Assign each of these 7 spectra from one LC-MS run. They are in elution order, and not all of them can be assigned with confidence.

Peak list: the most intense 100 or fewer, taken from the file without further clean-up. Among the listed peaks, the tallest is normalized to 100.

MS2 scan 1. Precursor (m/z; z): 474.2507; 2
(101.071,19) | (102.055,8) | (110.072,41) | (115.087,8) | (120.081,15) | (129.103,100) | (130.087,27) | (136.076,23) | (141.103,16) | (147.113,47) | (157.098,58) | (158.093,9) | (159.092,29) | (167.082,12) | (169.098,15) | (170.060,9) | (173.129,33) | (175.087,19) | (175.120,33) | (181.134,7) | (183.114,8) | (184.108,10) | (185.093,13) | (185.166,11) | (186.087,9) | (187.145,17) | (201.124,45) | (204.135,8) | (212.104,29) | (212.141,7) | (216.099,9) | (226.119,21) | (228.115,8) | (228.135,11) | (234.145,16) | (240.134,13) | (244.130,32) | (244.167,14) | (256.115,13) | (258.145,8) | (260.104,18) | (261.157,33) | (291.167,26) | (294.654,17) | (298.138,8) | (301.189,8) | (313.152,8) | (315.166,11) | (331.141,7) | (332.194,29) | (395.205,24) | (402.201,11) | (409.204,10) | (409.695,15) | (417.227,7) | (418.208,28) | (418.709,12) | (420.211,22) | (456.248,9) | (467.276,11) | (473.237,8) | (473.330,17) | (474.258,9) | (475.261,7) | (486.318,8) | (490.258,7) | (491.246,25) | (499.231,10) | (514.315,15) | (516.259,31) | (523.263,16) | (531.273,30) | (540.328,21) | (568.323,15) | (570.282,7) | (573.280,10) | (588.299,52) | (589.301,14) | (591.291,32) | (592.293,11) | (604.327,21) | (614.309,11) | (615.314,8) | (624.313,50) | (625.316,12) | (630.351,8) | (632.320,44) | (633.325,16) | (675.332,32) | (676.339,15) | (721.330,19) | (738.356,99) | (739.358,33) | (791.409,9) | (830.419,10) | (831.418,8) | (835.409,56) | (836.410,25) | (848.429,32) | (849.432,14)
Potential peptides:
  VGSLGW(ox)ANK (0.75)
  something unlisted (0.25)
Interpreted peaks: a2 = 129.103, y1-NH3 = 130.087, y1 = 147.113, b2 = 157.098, immonium W = 159.092, b3-H2O = 226.119, int. GSL-H2O = 240.134, b3 = 244.130, int. GSL = 258.145, y2 = 261.157, y3-NH3 = 315.166, int. GW(ox)A = 331.141, y3 = 332.194, y4-H2O = 516.259, y5 = 591.291, y5 iso1 = 592.293, y7 = 791.409, y8-H2O = 830.419, y8-H2O iso1 = 831.418, y8 = 848.429, y8 iso1 = 849.432

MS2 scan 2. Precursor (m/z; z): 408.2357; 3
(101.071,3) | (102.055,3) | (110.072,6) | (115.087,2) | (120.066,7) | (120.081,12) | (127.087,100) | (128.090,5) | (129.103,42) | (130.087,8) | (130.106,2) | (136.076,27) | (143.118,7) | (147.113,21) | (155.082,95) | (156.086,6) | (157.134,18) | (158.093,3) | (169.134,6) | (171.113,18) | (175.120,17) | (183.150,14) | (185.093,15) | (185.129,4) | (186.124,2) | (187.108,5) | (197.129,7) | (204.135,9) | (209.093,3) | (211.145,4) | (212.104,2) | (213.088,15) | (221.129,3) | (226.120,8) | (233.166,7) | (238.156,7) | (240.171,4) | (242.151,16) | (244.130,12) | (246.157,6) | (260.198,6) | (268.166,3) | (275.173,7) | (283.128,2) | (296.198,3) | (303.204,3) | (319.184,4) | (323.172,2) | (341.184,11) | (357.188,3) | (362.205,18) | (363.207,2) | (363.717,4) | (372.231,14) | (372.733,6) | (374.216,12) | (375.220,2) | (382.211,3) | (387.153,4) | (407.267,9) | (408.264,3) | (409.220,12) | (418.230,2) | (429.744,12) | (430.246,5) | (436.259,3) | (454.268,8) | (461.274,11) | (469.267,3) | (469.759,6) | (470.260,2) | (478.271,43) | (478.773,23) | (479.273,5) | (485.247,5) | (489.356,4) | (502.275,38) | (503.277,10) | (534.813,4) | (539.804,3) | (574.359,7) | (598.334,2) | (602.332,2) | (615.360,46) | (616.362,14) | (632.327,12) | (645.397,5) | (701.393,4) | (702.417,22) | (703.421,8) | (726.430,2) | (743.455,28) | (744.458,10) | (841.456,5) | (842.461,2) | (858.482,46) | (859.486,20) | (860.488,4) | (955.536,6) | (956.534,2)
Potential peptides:
  GPLPDKLQQAR (0.99)
Calculated mass: 1221.6830 Da; Precursor error: +1.9 ppm; Bond coverage: 9 of 10
Interpreted peaks: immonium Q = 101.071, a2 = 127.087, a2 iso1 = 128.090, b2 = 155.082, b2 iso1 = 156.086, y1-NH3 = 158.093, y1 = 175.120, int. PL-CO = 183.150, int. PD-CO = 185.093, int. PL = 211.145, int. PD = 213.088, a3 = 240.171, int. LQ = 242.151, int. DK = 244.130, y2 = 246.157, b3 = 268.166, y8+++ = 319.184, int. PDK = 341.184, y3-NH3 = 357.188, y6-NH3++ = 363.717, y6++ = 372.231, y6++ iso1 = 372.733, y3 = 374.216, y3 iso1 = 375.220, y7++ = 429.744, y7++ iso1 = 430.246, int. LPDK = 454.268, y8-H2O++ = 469.267, y8-NH3++ = 469.759, y8-NH3++ iso1 = 470.260, y8++ = 478.271, y8++ iso1 = 478.773, y8++ iso2 = 479.273, y4-NH3 = 485.247, y4 = 502.275, y4 iso1 = 503.277, y9++ = 534.813, y5-NH3 = 598.334, y5 = 615.360, y5 iso1 = 616.362, y6-NH3 = 726.430, y6 = 743.455, y6 iso1 = 744.458, y7-NH3 = 841.456, y7-NH3 iso1 = 842.461, y7 = 858.482, y7 iso1 = 859.486, y7 iso2 = 860.488, y8 = 955.536, y8 iso1 = 956.534

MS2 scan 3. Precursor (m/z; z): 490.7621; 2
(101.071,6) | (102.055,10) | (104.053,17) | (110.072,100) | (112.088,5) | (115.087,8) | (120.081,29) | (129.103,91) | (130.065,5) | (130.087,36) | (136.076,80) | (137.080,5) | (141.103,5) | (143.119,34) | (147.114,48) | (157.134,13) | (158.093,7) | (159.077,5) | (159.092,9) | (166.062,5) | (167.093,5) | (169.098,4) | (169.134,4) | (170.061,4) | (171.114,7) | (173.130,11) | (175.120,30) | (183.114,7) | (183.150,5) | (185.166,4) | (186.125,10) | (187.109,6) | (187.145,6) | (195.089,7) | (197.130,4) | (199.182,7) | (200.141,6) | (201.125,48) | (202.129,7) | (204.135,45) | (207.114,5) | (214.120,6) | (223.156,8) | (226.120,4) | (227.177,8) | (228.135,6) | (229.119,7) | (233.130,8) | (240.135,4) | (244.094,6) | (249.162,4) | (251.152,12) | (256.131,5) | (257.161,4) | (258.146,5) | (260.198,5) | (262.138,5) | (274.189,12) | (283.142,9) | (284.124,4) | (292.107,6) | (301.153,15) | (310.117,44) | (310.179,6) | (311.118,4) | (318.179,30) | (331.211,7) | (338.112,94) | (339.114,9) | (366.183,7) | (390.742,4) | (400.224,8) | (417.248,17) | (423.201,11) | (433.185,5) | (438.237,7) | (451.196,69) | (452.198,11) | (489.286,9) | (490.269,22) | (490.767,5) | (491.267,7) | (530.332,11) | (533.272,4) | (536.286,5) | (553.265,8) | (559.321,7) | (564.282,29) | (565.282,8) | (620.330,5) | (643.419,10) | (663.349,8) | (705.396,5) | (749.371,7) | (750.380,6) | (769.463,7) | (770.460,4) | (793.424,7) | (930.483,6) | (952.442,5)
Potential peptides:
  (fo)-DGHLIVNGK (0.85)
  something unlisted (0.15)
Calculated mass: 979.5087 Da; Precursor error: +1.0 ppm; Bond coverage: 7 of 8
Interpreted peaks: immonium H = 110.072, y1-H2O = 129.103, y1-NH3 = 130.087, y1 = 147.114, int. GH-CO = 167.093, y2-H2O = 186.125, y2-NH3 = 187.109, int. GH = 195.089, int. LI-CO = 199.182, y2 = 204.135, int. VN = 214.120, int. HL-CO = 223.156, int. LI = 227.177, int. HL = 251.152, y3-NH3 = 301.153, a3 = 310.117, a3 iso1 = 311.118, y3 = 318.179, b3 = 338.112, b3 iso1 = 339.114, y7++ = 390.742, y4-NH3 = 400.224, y4 = 417.248, a4 = 423.201, b4-H2O = 433.185, b4 = 451.196, b4 iso1 = 452.198, precursor++ = 490.767, y5 = 530.332, a5 = 536.286, b5 = 564.282, b5 iso1 = 565.282, y6 = 643.419, b6 = 663.349

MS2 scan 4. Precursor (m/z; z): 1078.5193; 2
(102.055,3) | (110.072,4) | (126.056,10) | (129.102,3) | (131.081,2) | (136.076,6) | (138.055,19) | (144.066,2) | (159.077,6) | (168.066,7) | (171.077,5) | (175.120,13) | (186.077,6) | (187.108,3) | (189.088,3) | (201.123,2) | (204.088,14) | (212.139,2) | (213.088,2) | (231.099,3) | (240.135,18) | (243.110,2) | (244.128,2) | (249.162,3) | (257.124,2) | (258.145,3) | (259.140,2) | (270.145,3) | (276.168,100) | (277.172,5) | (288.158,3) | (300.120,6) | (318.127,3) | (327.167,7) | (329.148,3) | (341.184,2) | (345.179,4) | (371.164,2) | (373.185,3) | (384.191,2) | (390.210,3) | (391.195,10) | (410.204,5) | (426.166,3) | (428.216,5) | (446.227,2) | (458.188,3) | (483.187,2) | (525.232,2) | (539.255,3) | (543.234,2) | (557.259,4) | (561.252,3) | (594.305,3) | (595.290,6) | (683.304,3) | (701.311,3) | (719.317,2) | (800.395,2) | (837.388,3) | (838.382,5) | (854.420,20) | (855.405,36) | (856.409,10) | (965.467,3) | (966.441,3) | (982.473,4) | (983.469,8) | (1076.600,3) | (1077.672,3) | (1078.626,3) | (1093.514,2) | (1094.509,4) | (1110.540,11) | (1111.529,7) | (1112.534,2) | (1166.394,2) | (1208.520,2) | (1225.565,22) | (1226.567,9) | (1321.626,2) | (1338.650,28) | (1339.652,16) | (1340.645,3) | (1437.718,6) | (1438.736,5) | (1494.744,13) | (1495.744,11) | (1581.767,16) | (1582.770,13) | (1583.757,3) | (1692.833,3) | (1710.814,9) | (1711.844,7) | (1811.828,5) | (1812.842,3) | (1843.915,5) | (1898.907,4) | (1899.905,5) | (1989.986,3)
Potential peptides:
  GTVSTESGVLNQQPYGFN(deam)TR (0.99)
Calculated mass: 2155.0182 Da; Precursor error: +2.7 ppm; Bond coverage: 16 of 19
Interpreted peaks: immonium E = 102.055, a2 = 131.081, immonium Y = 136.076, b2 = 159.077, int. ST-H2O = 171.077, y1 = 175.120, int. VS = 187.108, int. ST = 189.088, int. TV = 201.123, int. TE-H2O = 213.088, int. TE = 231.099, b3-H2O = 240.135, int. NQ = 243.110, int. SGV = 244.128, int. QQ = 257.124, b3 = 258.145, y2-NH3 = 259.140, int. TVS-H2O = 270.145, y2 = 276.168, y2 iso1 = 277.172, int. TVS = 288.158, b4-H2O = 327.167, b4 = 345.179, y3-H2O = 373.185, y3 = 391.195, b5-H2O = 428.216, b5 = 446.227, int. YGFN(deam) = 483.187, b6-H2O = 557.259, y5 = 595.290, b8-H2O = 701.311, b8 = 719.317, y7-H2O = 837.388, y7-NH3 = 838.382, y7 = 855.405, y7 iso1 = 856.409, y8-NH3 = 966.441, y8 = 983.469, y9-H2O = 1093.514, y9-NH3 = 1094.509, y9 = 1111.529, y9 iso1 = 1112.534, y10 = 1225.565, y10 iso1 = 1226.567, y11-NH3 = 1321.626, y11 = 1338.650, y11 iso1 = 1339.652, y11 iso2 = 1340.645, y12 = 1437.718, y13 = 1494.744, y13 iso1 = 1495.744, y14 = 1581.767, y14 iso1 = 1582.770, y15 = 1710.814, y17 = 1898.907, y17 iso1 = 1899.905

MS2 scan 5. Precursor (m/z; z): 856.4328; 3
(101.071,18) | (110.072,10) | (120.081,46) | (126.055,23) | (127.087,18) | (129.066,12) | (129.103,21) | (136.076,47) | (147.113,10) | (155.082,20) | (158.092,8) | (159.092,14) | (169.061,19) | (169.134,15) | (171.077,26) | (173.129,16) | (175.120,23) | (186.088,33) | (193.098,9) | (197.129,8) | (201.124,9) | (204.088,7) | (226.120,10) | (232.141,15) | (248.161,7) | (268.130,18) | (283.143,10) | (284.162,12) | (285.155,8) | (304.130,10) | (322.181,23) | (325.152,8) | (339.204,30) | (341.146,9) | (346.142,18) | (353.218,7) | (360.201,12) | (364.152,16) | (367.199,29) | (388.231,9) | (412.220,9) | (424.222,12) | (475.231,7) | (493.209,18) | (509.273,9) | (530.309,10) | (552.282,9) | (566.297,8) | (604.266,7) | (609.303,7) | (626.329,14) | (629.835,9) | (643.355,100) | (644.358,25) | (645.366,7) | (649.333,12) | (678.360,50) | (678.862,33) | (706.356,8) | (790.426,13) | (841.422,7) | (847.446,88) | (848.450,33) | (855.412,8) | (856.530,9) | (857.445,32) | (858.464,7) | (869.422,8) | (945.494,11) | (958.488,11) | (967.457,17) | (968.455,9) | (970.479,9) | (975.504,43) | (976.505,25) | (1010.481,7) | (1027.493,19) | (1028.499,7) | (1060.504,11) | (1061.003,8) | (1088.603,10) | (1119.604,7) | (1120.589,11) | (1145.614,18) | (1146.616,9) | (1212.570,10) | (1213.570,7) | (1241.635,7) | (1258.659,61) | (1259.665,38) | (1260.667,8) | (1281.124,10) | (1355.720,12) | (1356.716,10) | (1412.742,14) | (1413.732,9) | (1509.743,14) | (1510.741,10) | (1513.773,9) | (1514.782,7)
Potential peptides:
  GQP(ox)GPVGPQGYTGPP(ox)GLQGFP(ox)GLQGR (0.70)
  something unlisted (0.30)
Interpreted peaks: immonium Q = 101.071, immonium F = 120.081, int. GP-CO = 127.087, immonium Y = 136.076, int. GP = 155.082, a2 = 158.092, b2-NH3 = 169.061, int. PV-CO = 169.134, int. P(ox)G = 171.077, y1 = 175.120, b2 = 186.088, int. PV = 197.129, int. PQ = 226.120, y2 = 232.141, int. P(ox)GP = 268.130, int. GPQ = 283.143, int. P(ox)GL = 284.162, y6++ = 322.181, int. GPP(ox)G = 325.152, y3 = 360.201, int. P(ox)GPV = 367.199, int. P(ox)GLQ = 412.220, y8++ = 424.222, int. PP(ox)GLQ = 509.273, y5 = 530.309, b6 = 552.282, int. PP(ox)GLQG = 566.297, b7 = 609.303, y6-NH3 = 626.329, y12++ = 629.835, y6 = 643.355, y6 iso1 = 644.358, y6 iso2 = 645.366, y13++ = 678.360, y13++ iso1 = 678.862, b8 = 706.356, y7 = 790.426, y8 = 847.446, y8 iso1 = 848.450, y9-NH3 = 958.488, y9 = 975.504, y9 iso1 = 976.505, y10 = 1088.603, y11 = 1145.614, y11 iso1 = 1146.616, b13 = 1212.570, b13 iso1 = 1213.570, y12-NH3 = 1241.635, y12 = 1258.659, y12 iso1 = 1259.665, y12 iso2 = 1260.667, y13 = 1355.720, y13 iso1 = 1356.716, y14 = 1412.742, y15 = 1513.773, y15 iso1 = 1514.782

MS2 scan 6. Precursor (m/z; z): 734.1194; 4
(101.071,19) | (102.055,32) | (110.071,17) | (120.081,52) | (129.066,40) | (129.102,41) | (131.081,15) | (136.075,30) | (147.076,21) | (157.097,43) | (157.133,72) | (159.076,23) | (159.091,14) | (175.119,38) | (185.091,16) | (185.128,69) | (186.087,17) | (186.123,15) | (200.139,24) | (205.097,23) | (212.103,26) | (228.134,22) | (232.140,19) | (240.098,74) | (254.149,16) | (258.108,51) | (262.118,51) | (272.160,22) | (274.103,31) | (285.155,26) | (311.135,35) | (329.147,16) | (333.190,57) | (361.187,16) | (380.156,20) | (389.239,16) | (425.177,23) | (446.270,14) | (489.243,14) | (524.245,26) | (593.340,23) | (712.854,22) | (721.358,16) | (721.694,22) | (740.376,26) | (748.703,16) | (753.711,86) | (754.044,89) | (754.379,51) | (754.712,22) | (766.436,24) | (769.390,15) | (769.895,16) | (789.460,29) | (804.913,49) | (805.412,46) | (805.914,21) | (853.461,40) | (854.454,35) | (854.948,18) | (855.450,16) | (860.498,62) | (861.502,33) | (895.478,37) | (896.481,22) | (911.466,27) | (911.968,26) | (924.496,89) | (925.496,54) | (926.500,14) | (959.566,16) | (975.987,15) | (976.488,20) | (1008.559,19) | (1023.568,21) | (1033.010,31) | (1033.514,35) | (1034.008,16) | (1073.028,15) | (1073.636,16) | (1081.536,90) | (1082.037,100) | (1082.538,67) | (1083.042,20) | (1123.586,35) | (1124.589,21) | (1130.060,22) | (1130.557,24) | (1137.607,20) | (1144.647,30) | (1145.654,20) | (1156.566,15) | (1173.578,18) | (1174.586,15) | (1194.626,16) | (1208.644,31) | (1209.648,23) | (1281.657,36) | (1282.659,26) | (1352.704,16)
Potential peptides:
  FGGVQVSPPNENVAIHNPFRPWWER (0.99)
Calculated mass: 2932.4521 Da; Precursor error: -1.2 ppm; Bond coverage: 13 of 24
Interpreted peaks: immonium Q = 101.071, immonium E = 102.055, immonium H = 110.071, immonium F = 120.081, immonium W = 159.091, y1 = 175.119, b2 = 205.097, b3 = 262.118, int. GVQ = 285.155, a4 = 333.190, b4 = 361.187, b5 = 489.243, y10++ = 712.854, y17+++ = 721.358, y17+++ iso1 = 721.694, y18+++ = 753.711, y18+++ iso1 = 754.044, y18+++ iso2 = 754.379, y18+++ iso3 = 754.712, y11++ = 769.390, y11++ iso1 = 769.895, y12++ = 804.913, y12++ iso1 = 805.412, y12++ iso2 = 805.914, y14++ = 911.466, y14++ iso1 = 911.968, y15++ = 975.987, y15++ iso1 = 976.488, y16++ = 1033.010, y16++ iso1 = 1033.514, y16++ iso2 = 1034.008, y17-NH3++ = 1073.028, y17++ = 1081.536, y17++ iso1 = 1082.037, y17++ iso2 = 1082.538, y17++ iso3 = 1083.042, y18++ = 1130.060, y18++ iso1 = 1130.557, y8-NH3 = 1156.566

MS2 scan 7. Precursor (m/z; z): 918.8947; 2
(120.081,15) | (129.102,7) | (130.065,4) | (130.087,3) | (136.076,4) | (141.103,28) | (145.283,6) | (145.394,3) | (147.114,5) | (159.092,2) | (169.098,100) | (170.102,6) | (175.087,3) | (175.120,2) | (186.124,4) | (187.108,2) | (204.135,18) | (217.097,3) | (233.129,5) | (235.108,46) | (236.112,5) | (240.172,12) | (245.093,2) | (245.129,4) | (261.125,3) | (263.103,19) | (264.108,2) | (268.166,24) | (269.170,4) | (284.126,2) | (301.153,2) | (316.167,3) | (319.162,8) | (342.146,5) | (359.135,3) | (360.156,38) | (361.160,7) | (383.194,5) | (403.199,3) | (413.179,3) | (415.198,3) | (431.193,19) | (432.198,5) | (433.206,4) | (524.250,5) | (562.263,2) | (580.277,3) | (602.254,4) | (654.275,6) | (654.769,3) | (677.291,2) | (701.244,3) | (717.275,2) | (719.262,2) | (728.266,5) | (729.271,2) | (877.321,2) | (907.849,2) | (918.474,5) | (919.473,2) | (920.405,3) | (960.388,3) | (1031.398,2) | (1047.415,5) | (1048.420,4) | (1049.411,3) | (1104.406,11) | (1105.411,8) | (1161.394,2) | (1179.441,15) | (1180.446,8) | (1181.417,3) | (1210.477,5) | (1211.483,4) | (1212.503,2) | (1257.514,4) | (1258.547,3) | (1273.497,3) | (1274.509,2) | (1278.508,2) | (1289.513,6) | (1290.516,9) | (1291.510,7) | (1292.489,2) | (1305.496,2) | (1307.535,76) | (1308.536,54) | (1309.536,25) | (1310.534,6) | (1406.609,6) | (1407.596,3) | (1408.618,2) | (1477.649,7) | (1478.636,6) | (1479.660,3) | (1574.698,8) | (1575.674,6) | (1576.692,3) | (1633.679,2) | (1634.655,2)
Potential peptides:
  DFPAVPYSGWDFNDGK, carrying a sodium ion in place of a proton (+21.982 Da) at an undetermined site (0.90)
Interpreted peaks: immonium F = 120.081, y1-H2O = 129.102, y1-NH3 = 130.087, immonium Y = 136.076, int. PA-CO = 141.103, y1 = 147.114, immonium W = 159.092, int. PA = 169.098, int. PA iso1 = 170.102, y2-H2O = 186.124, y2-NH3 = 187.108, y2 = 204.135, int. PY-CO = 233.129, a2 = 235.108, a2 iso1 = 236.112, b2-H2O = 245.093, int. FP = 245.129, int. PY = 261.125, b2 = 263.103, b2 iso1 = 264.108, int. PAV = 268.166, int. PAV iso1 = 269.170, y3-H2O = 301.153, int. FPA = 316.167, y3 = 319.162, b3-H2O = 342.146, b3 = 360.156, b3 iso1 = 361.160, a4 = 403.199, b4-H2O = 413.179, y4-H2O = 415.198, b4 = 431.193, b4 iso1 = 432.198, y5-H2O = 562.263, y5 = 580.277, y11++ = 654.275, y6 = 717.275, int. PYSGWD(na) = 728.266, int. PYSGWD(na) iso1 = 729.271, y8 = 960.388, y9 = 1047.415, y9 iso1 = 1048.420, y10 = 1210.477, y10 iso1 = 1211.483, b11 = 1257.514, y11-H2O = 1289.513, y11-NH3 = 1290.516, y11-NH3 iso1 = 1291.510, y11 = 1307.535, y11 iso1 = 1308.536, y11 iso2 = 1309.536, y11 iso3 = 1310.534, y12 = 1406.609, y13 = 1477.649, y14 = 1574.698, b14 = 1633.679

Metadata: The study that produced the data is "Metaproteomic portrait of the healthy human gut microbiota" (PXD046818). Sample conditions: organism: human gut metagenome; material: feces; clinical group: healthy. Enzyme: trypsin. Recorded with HCD fragmentation (instrument: orbitrap).